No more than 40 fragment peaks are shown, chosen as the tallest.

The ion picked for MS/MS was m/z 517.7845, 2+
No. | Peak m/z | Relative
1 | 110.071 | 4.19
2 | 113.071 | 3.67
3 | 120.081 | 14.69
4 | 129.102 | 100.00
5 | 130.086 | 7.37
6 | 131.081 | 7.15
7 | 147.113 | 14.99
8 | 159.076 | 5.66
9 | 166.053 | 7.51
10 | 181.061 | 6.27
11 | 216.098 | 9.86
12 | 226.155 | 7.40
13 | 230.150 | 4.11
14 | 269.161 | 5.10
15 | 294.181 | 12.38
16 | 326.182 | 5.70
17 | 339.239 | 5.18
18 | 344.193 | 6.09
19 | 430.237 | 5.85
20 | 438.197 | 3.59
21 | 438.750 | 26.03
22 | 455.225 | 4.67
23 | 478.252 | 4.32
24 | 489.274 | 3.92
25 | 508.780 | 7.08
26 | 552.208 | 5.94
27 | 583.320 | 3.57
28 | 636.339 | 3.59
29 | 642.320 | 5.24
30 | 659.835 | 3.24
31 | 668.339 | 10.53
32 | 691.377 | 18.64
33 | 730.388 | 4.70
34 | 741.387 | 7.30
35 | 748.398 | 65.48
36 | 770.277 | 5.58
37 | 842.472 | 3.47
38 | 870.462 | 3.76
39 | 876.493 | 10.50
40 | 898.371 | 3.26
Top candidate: GTKGPSNVFK (confidence 99%)
Elemental formula: C46H75N13O14; Precursor mass error: -1.2 ppm; Intensity explained: 77%; Backbone bonds with an ion: 7 of 9; Protein: Exosome RNA helicase MTR4 (MTREX, P42285); Stretches of unproven order: P5-N7
Matched peaks:
m/z 147.113: y1
m/z 294.181: y2
m/z 691.377: y6
m/z 748.398: y7
m/z 876.493: y8
m/z 438.750: y8^2+
m/z 489.274: y9^2+
m/z 159.076: b2
m/z 344.193: b4
m/z 642.320: b7
m/z 741.387: b8
m/z 129.102: y1-H2O
m/z 130.086: y1-NH3
m/z 730.388: y7-H2O
m/z 430.237: y8-NH3^2+
m/z 269.161: b3-H2O
m/z 326.182: b4-H2O
m/z 131.081: a2
m/z 508.780: prec-H2O^2+
m/z 230.150: internal-TK
m/z 120.081: imm F

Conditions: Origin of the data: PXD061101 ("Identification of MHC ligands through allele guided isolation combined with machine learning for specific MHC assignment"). Sample from Homo sapiens. Keep in mind that nobody digested this sample with a protease before measuring it. Fragment spectra were generated by HCD and measured on Q Exactive.